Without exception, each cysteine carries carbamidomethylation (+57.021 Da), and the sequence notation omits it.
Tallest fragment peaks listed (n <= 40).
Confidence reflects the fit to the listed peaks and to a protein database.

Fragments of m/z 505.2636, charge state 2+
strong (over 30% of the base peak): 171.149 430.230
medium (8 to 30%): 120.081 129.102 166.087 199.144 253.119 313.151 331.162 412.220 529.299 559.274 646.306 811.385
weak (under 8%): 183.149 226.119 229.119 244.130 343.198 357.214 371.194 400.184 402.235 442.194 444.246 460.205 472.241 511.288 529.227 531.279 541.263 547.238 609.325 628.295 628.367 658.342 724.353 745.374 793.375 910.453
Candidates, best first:
#1 VVSDKVESF, probability 99%
Theoretical neutral mass: 1008.5128 Da | Precursor mass error: -0.1 ppm | Intensity explained: 69% | Cleavages seen: 8 of 8 | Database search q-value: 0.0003 | Organism: Caenorhabditis elegans | Measured neutral mass: 1008.513 Da | Order not shown by the fragments: none
Matched peaks: 171.149 -> a2 | 430.230 -> int VSDK | 811.385 -> y7 | 199.144 -> b2 | 331.162 -> int SDK | 166.087 -> y1 | 313.151 -> int SDK-H2O | 253.119 -> y2 | 529.299 -> b5 | 120.081 -> imm(F) | 244.130 -> int DK | 609.325 -> y5 | 793.375 -> y7-H2O | 511.288 -> b5-H2O | 910.453 -> y8 | 229.119 -> int VE | 724.353 -> y6 | 357.214 -> int KVE | 343.198 -> int DKV | 472.241 -> int DKVE | 444.246 -> int KVES | 628.367 -> b6

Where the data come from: Sampled organism(s): Caenorhabditis elegans. Sample conditions: strain: syp-4::ha(ie29); gfp::cosa-1(meIs8); genotype: HA-tagged SYP-4, GFP-tagged COSA-1; material: meiotic nuclei from germline; time: young adult (48 hours after L1); medium: peptone-enriched nematode growth medium with E. coli OP50; treatment: bait: anti-HA antibody (SYP-4::HA); extract: anti-HA immunoprecipitation, in-gel digestion. The peptides result from digestion with chymotrypsin.